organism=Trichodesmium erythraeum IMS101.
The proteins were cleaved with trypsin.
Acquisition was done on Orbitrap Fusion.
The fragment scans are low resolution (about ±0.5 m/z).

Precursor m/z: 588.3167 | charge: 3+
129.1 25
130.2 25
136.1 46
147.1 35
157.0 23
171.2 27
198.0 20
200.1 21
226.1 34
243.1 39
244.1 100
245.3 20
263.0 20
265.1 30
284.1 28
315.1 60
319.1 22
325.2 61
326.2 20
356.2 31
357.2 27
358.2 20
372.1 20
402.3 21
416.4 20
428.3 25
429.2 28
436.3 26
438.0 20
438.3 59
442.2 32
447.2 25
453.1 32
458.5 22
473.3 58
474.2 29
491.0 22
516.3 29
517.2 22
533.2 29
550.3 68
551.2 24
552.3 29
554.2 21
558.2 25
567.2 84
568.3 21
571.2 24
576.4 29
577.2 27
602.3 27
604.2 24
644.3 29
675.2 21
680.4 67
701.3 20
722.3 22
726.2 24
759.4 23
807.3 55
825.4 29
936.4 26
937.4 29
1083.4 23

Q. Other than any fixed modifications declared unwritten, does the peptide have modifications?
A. No, none.

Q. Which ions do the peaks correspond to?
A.
  147.1 y1
  244.1 y2
  315.1 y3
  428.3 y4
  644.3 y6
  807.3 y7
  936.4 y8
  1083.4 y9
  825.4 y14^2
  243.1 b2
  453.1 b4
  567.2 b5
  284.1 b5^2
  680.4 b6
  129.1 y1-H2O
  226.1 y2-H2O or b2-NH3
  550.3 y14^3 or b5-NH3
  136.1 imm. Y
  568.3 b5 M+1

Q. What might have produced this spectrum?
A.
* NKPINIFEYESLAPK (0.99)

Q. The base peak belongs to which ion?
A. The peak at m/z 244.1 is y2: the last 2 residues (PK), charge 1+.

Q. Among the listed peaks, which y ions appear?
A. y1, y2, y3, y4, y6, y7, y8, y9 and y14.

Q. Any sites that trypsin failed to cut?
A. Missed sites: 0.

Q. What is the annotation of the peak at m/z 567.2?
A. m/z 567.2 = b5; the first 5 residues (NKPIN), charge 1+.